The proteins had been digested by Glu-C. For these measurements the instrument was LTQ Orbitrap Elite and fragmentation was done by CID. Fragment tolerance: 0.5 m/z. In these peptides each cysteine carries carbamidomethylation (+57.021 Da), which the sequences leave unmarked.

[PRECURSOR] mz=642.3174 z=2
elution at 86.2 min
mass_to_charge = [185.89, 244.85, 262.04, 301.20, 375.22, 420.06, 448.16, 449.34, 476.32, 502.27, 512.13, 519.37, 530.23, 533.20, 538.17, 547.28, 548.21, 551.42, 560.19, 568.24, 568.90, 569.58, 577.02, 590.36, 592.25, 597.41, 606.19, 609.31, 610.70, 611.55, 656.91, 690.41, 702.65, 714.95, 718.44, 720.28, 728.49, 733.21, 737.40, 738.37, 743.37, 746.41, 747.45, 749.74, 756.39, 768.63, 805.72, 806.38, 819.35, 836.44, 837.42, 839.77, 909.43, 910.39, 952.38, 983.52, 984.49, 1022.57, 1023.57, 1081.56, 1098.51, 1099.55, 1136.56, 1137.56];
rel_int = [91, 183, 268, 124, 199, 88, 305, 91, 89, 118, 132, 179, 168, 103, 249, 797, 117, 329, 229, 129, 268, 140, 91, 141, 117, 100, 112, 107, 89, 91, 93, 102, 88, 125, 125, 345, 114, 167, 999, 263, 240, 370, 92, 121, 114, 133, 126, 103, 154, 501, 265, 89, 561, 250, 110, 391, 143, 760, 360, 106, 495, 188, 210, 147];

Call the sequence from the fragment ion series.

The precursor ion (m/z 642.3174, charge 2+) has a neutral mass of 1282.620 Da.

y ladder (C-terminus first), start = water + proton (19.018):
y2 262.04: +243.02 = a gap that may be D + K/Q, or E + N, or G + W, or R + S (this step gives no order)
y3 375.22: +113.18 = L/I
y4 538.17: +162.95 = Y
y5 609.31: +71.14 = A
y6 737.40: +128.09 = K/Q
y7 836.44: +99.04 = V
y8 983.52: +147.08 = F
y9 1098.51: +114.99 = D
Subtract the last y ion from the whole peptide (MH+): 185.12 = a gap that may be A + N, or G + K/Q (this step gives no order)

We read the b series from the N-terminus, starting from a proton (1.007):
b? 301.20: +300.19 = a gap that may be H + Y, or N + W (this step gives no order)
b? 448.16: +146.96 = F
b? 547.28: +99.12 = V
b? 746.41: +199.13 = a gap that may be A + K/Q (this step gives no order)
b? 909.43: +163.02 = Y
b? 1022.57: +113.14 = L/I
b? 1136.56: +113.99 = N
From the end of the b ladder to the whole peptide (MH+, less water): 129.06 = E

Putting the steps together: [185.12 Da]DFV(K/Q)AYLNE. This is not a full sequence. Read L as L or I.

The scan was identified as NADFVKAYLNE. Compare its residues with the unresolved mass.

185.12: NA, 185.080 by calculation
Calculated mass 1282.619 Da; observed 1282.620 Da.

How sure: high, 99%
Interpreted peaks:
737.40 y6
547.28 b5
1022.57 b9
909.43 b8
836.44 y7
1098.51 y9
983.52 y8
746.41 b7
1023.57 b9 M+1
448.16 b4
262.04 y2
837.42 y7 M+1
738.37 y6 M+1
910.39 b8 M+1
538.17 y4
1136.56 b10
375.22 y3
1099.55 y9 M+1
530.23 b5-17
1137.56 b10 M+1
984.49 y8 M+1
301.20 b3
592.25 y5-17
548.21 b5 M+1
609.31 y5
1081.56 y9-17
747.45 b7 M+1
449.34 b4 M+1